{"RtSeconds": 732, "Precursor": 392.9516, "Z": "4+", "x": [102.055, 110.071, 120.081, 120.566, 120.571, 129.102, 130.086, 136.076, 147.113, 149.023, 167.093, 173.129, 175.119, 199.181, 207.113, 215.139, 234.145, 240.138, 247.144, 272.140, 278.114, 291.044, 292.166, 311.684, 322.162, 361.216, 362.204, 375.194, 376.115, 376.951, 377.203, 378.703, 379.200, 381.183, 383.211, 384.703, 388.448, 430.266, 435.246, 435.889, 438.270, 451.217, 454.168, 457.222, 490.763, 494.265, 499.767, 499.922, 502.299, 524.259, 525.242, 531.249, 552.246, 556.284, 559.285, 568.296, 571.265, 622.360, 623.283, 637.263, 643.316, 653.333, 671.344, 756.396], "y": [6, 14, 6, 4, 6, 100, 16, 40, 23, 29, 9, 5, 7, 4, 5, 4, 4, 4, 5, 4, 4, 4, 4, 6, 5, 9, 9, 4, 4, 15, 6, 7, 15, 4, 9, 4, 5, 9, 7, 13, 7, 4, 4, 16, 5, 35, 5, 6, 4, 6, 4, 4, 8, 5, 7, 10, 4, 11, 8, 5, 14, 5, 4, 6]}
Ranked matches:
1) AKSM[Oxidation]HELISH[Carbamidomethyl]GGTK | 75%
2) other | 25%
Observed mass: 1567.777 Da
Assigned peaks: 129.102: y1-H2O, 147.113: y1, 457.222: y12+++, 130.086: y1-NH3, 376.951: prec-CH4SO++++, 379.200: y10+++, 110.071: immonium H, 643.316: y6, 568.296: y10++, 362.204: y4, 435.246: y8++, 378.703: y7++, 559.285: y10-H2O++, 756.396: y7, 499.922: y13+++, 102.055: immonium E, 377.203: prec-CH4SO++++ M+1, 499.767: y9++, 556.284: y5, 490.763: y9-H2O++, 322.162: y6++, 388.448: prec-H2O++++, 375.194: y13++++, 571.265: b5

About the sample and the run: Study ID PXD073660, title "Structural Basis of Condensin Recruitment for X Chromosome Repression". The sample is from Caenorhabditis elegans. Recombinant proteins cross-linked with 0.5 mM BS3, cross-linked bands excised from SDS-PAGE, in-gel trypsin digest; Vanquish Neo with 50 cm µPAC Neo column, 60 min gradient; Orbitrap Ascend DDA, stepped HCD. Experimental condition: treatment: BS3 cross-linking; dose: 0.5 mM BS3; extract: in-gel trypsin digest of cross-linked bands. Protein digestion was performed with trypsin. MS instrument: Orbitrap Ascend.